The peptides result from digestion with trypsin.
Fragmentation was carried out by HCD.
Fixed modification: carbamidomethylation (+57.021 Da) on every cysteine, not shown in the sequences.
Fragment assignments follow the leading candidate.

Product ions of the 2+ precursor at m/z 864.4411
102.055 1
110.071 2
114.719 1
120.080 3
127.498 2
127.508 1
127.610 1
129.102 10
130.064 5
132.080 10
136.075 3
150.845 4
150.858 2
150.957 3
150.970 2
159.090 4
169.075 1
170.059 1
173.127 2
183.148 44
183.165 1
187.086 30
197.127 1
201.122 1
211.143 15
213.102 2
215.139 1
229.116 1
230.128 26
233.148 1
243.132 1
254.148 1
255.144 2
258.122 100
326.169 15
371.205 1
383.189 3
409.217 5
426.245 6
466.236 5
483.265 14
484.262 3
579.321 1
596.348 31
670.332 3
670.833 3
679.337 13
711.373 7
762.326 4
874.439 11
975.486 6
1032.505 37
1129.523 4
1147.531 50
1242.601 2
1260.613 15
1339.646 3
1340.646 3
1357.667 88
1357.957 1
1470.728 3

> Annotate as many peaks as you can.
- y4, 426.245
- y5, 483.265
- y6, 596.348
- y7, 711.373
- y8, 874.439
- y9, 975.486
- y10, 1032.505
- y11, 1147.531
- y12, 1260.613
- y13, 1357.667
- y13^2, 679.337
- b2, 258.122
- b3, 371.205
- y2-NH3, 255.144
- y4-NH3, 409.217
- y5-NH3, 466.236
- y6-NH3, 579.321
- y11-H2O, 1129.523
- y12-H2O, 1242.601
- y13-H2O, 1339.646
- y13-NH3, 1340.646
- y13-H2O^2, 670.332
- a2, 230.128
- internal IP-CO, 183.148
- internal ID-CO, 201.122
- internal IP, 211.143
- internal ID, 229.116
- internal PID, 326.169
- internal PIDG, 383.189
- immonium Y, 136.075
- immonium W, 159.090
- y13-H2O^2+i, 670.833

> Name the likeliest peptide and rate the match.
- AWIPIDGTYDLGPGPR, 98%

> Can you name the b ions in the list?
b2 and b3.

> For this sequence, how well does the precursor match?
The theoretical m/z is 864.4412, which gives an error of -0.1 ppm.